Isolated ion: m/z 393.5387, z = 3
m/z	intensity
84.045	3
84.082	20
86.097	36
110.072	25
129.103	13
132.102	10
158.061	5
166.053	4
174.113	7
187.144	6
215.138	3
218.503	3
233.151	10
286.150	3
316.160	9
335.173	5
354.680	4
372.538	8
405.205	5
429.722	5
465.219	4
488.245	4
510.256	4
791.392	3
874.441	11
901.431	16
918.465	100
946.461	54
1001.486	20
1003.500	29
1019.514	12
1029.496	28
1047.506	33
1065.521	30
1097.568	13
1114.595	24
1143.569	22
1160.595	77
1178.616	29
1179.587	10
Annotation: 132.10 y(1) +I, 233.15 y(2) +T, 286.15 b(2) +RE, 354.68 b(5)^2 +HER, 405.21 b(6)^2 +T, 946.46 b(7) +H, 1047.51 b(8) +T, 215.14 y(2)-18, 791.39 b(6)-18, 465.22 b(7)-17^2, 1029.50 b(8)-18, 918.47 a(7), 1019.51 a(8), 84.05 imm E-18, 86.10 imm L/I, 110.07 imm H
Best hit: REHERTHTI [98%]
Calculated monoisotopic mass: 1177.5952 Da
Bonds covered: 5 of 8
Species: Homo sapiens
Residues whose order the peaks leave open: R1-E2, H3-R5

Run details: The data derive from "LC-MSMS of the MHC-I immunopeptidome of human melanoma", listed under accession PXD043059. Origin (species): Homo sapiens. Conditions of this sample: extract: MHC class I immunoprecipitated peptides. The experiment did not involve protease digestion of the sample. Instrument | orbitrap.